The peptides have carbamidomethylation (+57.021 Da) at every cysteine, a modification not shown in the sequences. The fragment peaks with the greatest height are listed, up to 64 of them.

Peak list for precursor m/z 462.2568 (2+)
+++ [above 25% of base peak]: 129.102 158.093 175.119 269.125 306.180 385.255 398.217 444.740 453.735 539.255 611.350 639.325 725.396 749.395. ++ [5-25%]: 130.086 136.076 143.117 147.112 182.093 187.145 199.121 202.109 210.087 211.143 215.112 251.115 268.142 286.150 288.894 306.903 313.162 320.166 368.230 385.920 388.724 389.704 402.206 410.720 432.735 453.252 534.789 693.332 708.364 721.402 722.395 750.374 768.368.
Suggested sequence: [Acetyl]-RNPEPLR (90%)
Mods: acetylation on the N-terminus; Chemical formula: C39H66N14O12; Mass error: +0.6 ppm; Explained intensity: 44%; Bond coverage: 4 of 6; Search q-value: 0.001; Order not fixed by the main ion series: P3-E4, P5-L6
Fragment ions: [(158.093, "y1-NH3"), (175.119, "y1"), (199.121, "b1"), (211.143, "PL internal"), (306.180, "y5^2"), (313.162, "b2"), (368.230, "y3-NH3"), (385.255, "y3"), (453.252, "prec-H2O^2"), (539.255, "b4"), (611.350, "y5"), (708.364, "y6-NH3"), (721.402, "a6"), (725.396, "y6"), (749.395, "b6")]

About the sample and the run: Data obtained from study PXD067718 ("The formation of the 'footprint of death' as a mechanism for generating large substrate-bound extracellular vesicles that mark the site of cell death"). The sample originates from Homo sapiens. Recorded for this sample: strain: A431; treatment: BH3-mimetic cocktail (ABT-737 plus S63845); dose: 2.5 µM ABT-737, 0.5 µM S63845. Digestion of the proteins employed trypsin. Precursors were fragmented using HCD; instrument: Orbitrap Eclipse.